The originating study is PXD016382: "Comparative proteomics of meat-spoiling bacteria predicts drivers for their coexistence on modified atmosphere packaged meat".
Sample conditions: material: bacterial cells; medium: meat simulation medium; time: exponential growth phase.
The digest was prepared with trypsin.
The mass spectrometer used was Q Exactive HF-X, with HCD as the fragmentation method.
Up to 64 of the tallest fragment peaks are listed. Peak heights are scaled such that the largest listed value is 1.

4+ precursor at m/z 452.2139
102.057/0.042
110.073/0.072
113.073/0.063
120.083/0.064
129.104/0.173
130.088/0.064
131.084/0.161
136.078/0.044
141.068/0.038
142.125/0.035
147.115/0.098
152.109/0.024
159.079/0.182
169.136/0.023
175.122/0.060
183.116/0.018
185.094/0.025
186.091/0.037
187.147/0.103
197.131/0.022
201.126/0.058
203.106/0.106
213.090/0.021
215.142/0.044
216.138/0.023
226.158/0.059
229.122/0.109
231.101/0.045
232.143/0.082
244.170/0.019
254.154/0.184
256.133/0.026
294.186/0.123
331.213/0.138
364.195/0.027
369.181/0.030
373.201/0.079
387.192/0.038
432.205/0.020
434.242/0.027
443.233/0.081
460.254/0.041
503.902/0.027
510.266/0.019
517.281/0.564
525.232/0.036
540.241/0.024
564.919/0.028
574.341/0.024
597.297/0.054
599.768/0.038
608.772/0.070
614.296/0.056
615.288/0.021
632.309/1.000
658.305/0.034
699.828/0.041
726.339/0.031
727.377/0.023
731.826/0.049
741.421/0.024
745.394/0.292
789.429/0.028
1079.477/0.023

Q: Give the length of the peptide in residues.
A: Length: 15 residues.

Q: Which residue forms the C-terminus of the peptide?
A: Lysine, symbol K.

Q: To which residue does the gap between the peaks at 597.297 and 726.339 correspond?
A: The interval measures 129.042 and matches glutamate (E), residue mass 129.043.

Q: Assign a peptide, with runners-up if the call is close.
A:
1) LTEM(+15.99)VHTDHESSEFK [99%]

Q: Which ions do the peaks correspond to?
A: 147.115 [y1]; 294.186 [y2]; 510.266 [y4]; 597.297 [y5]; 726.339 [y6]; 432.205 [y7 2+]; 1079.477 [y9]; 540.241 [y9 2+]; 608.772 [y10 2+]; 658.305 [y11 2+]; 731.826 [y12 2+]; 564.919 [y14 3+]; 215.142 [b2]; 129.104 [y1-H2O]; 130.088 [y1-NH3]; 599.768 [y10-H2O 2+]; 699.828 [y12-CH4SO 2+]; 197.131 [b2-H2O]; 187.147 [a2]; 102.057 [imm. E]; 110.073 [imm. H]; 120.083 [imm. F]
Another precursor seems to contribute: GTIDGEVGR (2+, m/z 452.24): 159.079 [b2]; 175.122 [y1]; 232.143 [y2]; 331.213 [y3]; 387.192 [b4]; 460.254 [y4]; 517.281 [y5]; 632.309 [y6]; 745.394 [y7]